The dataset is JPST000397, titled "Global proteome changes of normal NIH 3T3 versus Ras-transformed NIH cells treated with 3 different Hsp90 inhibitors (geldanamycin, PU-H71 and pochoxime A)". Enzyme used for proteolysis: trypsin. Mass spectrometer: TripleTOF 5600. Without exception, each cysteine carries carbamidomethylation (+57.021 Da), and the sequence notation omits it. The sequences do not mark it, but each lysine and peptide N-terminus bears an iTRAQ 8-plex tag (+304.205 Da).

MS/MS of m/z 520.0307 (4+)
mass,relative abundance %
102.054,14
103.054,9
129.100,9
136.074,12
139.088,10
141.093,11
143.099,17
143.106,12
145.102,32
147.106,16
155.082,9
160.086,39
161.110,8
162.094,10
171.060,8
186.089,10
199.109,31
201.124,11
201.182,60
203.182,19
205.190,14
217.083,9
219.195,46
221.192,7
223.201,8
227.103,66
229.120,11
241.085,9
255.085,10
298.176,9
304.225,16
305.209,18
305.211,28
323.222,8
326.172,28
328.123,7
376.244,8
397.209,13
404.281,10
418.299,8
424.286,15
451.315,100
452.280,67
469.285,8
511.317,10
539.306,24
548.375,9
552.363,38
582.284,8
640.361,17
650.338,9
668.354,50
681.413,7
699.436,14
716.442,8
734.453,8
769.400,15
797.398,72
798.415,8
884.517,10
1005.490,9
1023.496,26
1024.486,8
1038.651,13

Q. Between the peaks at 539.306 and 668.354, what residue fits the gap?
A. Difference 129.048, in line with glutamate (E) (residue mass 129.043).

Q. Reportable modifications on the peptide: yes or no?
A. No reportable modification.

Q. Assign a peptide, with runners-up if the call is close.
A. FSEEPEVAANFTK [confident]

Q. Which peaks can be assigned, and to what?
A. 102.05: imm. E, 305.21: whole tag, 326.17: int(PEV), 397.21: int(PEVA), 424.29: a1, 451.32: y1, 452.28: b1, 511.32: a2, 539.31: b2, 552.36: y2, 582.28: int(PEVAAN), 640.36: a3, 650.34: b3-18, 668.35: b3, 681.41: y3-18, 699.44: y3, 769.40: a4, 797.40: b4, 884.52: y5, 1005.49: b6-18, 1023.50: b6

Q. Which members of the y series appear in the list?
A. y1, y2, y3 and y5.

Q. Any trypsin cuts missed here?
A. The peptide contains none.

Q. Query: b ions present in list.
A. b1, b2, b3, b4 and b6.